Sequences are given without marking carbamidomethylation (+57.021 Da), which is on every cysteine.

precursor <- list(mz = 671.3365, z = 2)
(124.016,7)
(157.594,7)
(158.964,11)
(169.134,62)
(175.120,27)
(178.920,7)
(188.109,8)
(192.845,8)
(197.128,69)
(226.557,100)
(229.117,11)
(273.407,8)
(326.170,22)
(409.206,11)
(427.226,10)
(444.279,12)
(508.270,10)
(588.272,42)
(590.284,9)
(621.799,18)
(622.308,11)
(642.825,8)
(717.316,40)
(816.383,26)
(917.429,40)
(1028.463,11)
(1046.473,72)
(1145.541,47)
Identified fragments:
mz,ion
175.120,y1
588.272,y5
717.316,y6
816.383,y7
917.429,y8
1046.473,y9
1145.541,y10
621.799,y11^2+
197.128,b2
1028.463,y9-H2O
508.270,b5-H2O
169.134,a2
229.117,int. VE
326.170,int. PVE
Shortlist:
1. VPVETVEPSNDR	confident, 99%
Molecular formula: C56H92N16O22; Calculated monoisotopic mass: 1340.6572 Da; Error: +0.9 ppm; Bond coverage: 8 of 11; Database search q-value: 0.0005; Neutral mass: 1340.658 Da; Cleavage: one end was not made by the enzyme; Order not fixed by the main ion series: P8-D11

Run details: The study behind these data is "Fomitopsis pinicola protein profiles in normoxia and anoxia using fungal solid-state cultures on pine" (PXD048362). Sampled organism(s): Fomitopsis pinicola. The proteins had been digested by trypsin. The spectra were recorded on Orbitrap Exploris 480.